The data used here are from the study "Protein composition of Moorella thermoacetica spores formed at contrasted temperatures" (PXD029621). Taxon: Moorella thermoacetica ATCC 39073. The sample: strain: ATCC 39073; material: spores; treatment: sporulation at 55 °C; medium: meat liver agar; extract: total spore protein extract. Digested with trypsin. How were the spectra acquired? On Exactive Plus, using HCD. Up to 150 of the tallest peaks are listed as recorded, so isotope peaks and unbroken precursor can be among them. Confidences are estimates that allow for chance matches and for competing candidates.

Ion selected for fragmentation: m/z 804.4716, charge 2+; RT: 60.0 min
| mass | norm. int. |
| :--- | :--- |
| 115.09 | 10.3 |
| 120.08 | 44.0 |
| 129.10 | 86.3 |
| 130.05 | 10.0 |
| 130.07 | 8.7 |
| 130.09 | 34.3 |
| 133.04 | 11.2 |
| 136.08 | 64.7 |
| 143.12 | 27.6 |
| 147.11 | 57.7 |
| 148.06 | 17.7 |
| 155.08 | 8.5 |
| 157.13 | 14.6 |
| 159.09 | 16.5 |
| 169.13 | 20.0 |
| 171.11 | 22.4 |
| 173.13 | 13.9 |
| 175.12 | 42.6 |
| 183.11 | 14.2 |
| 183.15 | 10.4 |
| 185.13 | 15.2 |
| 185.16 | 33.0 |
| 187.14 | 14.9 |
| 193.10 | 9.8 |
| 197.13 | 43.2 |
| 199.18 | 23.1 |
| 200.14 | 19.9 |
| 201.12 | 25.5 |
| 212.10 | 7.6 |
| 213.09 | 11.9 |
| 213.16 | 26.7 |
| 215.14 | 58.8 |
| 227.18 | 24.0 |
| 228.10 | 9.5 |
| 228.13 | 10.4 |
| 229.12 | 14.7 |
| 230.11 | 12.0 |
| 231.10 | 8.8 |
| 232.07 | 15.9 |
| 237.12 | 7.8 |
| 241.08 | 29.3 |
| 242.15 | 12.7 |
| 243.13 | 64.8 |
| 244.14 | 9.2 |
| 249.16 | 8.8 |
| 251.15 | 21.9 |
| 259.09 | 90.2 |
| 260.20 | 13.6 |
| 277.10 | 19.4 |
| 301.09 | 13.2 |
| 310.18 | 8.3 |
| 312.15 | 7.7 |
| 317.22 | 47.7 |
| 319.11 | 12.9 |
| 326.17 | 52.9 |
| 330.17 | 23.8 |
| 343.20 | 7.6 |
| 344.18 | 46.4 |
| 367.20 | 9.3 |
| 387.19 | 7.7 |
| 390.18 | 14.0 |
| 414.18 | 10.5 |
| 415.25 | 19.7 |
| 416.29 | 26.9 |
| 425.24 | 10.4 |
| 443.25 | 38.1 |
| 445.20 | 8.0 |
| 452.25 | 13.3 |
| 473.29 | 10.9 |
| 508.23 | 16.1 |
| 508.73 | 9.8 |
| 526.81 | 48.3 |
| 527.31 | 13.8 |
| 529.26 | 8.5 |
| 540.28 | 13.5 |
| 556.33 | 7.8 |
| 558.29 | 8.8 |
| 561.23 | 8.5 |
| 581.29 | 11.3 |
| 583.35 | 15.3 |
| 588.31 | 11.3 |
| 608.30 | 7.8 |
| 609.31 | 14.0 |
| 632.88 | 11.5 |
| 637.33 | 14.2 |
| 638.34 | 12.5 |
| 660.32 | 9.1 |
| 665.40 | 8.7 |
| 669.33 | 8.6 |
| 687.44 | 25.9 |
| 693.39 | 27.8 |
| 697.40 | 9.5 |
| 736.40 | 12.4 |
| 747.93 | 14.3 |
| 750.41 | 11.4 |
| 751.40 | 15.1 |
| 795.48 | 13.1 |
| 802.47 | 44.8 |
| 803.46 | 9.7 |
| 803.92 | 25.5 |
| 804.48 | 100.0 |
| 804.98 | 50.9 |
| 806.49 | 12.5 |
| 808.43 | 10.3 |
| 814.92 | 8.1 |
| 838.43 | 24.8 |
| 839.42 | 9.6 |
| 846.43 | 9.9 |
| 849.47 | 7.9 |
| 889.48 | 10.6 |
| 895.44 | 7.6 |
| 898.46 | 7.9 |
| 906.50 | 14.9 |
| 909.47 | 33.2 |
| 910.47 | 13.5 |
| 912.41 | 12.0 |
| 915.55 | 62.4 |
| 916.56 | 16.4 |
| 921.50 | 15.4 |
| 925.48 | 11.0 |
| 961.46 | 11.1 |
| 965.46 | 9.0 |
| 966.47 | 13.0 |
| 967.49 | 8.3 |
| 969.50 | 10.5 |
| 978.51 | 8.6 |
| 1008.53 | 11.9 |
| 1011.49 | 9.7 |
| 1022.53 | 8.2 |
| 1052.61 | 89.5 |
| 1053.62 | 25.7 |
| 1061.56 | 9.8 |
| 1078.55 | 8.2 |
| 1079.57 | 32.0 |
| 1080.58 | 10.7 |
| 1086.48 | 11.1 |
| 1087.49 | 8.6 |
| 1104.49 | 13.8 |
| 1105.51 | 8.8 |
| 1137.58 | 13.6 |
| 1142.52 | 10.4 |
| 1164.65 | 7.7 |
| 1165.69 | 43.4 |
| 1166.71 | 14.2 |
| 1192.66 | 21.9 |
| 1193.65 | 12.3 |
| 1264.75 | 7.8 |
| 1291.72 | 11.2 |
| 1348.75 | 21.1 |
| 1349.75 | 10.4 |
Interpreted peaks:
| m/z | ion |
|---|---|
| 147.11 | y1 +K |
| 260.20 | y2 +I |
| 317.22 | y3 +G |
| 416.29 | y4 +V |
| 687.44 | y7 +TGI |
| 802.47 | y8 +D |
| 915.55 | y9 +L |
| 1052.61 | y10 +H |
| 526.81 | y10(2+) |
| 1165.69 | y11 +L |
| 583.35 | y11(2+) |
| 1264.75 | y12 +V |
| 632.88 | y12(2+) |
| 697.40 | y13(2+) +E |
| 747.93 | y14(2+) +T |
| 215.14 | b2 +LT |
| 344.18 | b3 +E |
| 443.25 | b4 +V |
| 556.33 | b5 +L |
| 693.39 | b6 +H |
| 921.50 | b8 +LD |
| 1079.57 | b10 +TG |
| 540.28 | b10(2+) |
| 1192.66 | b11 +I |
| 1291.72 | b12 +V |
| 1348.75 | b13 +G |
| 129.10 | y1-H2O |
| 130.09 | y1-NH3 |
| 197.13 | b2-H2O |
| 326.17 | b3-H2O |
| 425.24 | b4-H2O |
| 452.25 | b8-H2O(2+) |
| 1061.56 | b10-H2O |
| 187.14 | a2 |
| 415.25 | a4 |
| 665.40 | a6 |
| 795.48 | parent-H2O(2+) |
| 143.12 | internal GI-CO |
| 171.11 | internal GI |
| 185.16 | internal VL-CO |
| 201.12 | internal EV-CO |
| 213.09 | internal TE-H2O |
| 213.16 | internal VL |
| 229.12 | internal EV |
| 231.10 | internal TE |
| 251.15 | internal LH |
| 312.15 | internal TEV-H2O |
| 330.17 | internal TEV |
| 387.19 | internal LDTG |
| 527.31 | y10(2+) isotope |
| 916.56 | y9 isotope |
| 1053.62 | y10 isotope |
| 1080.58 | b10 isotope |
| 1349.75 | b13 isotope |
Candidate peptides:
* LTEVLHLDTGIVGIK (firm)
PTMs: none; Formula: C73H126N18O22; Calculated monoisotopic mass: 1606.9294 Da; Error: -0.5 ppm; Matched intensity: 48%; Cleavages seen: 13 of 14; Precursor neutral mass: 1606.929 Da; Residues the ladder does not order: T9-G10